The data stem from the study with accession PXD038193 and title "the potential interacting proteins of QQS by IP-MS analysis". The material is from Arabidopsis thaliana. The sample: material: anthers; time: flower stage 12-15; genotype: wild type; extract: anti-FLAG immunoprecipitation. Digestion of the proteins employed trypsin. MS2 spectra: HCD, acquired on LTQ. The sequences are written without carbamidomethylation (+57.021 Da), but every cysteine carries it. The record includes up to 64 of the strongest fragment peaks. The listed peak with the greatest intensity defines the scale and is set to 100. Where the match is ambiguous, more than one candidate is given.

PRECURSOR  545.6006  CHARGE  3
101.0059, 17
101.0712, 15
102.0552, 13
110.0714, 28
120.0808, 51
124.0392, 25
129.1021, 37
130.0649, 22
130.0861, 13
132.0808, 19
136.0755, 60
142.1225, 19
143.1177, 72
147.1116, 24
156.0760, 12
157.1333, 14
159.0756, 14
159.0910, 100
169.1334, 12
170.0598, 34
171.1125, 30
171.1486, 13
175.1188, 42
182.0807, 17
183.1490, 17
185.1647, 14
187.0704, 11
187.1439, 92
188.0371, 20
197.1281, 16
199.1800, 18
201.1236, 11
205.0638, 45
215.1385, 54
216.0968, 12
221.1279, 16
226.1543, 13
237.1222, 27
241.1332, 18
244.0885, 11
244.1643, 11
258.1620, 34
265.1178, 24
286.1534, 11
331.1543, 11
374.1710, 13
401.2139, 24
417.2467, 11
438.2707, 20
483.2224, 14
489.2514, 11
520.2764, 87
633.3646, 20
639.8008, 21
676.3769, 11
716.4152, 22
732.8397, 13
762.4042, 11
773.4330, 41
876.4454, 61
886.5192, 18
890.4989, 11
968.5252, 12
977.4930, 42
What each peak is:
  159.0910 imm. W
  143.1177 a2
  120.0808 imm. F
  175.1188 y1
  171.1125 b2
  401.2139 y3
  639.8008 y11^2+
  102.0552 imm. E
  732.8397 y12^2+
  676.3769 y5
  489.2514 y8^2+
  286.1534 y2-H2O
Peptide: AVWGEDATEFKPER
Estimated probability: 0.90
PTMs: none; Precursor mass error: +3.9 ppm; Explained intensity: 24%; Bonds covered: 6 of 13; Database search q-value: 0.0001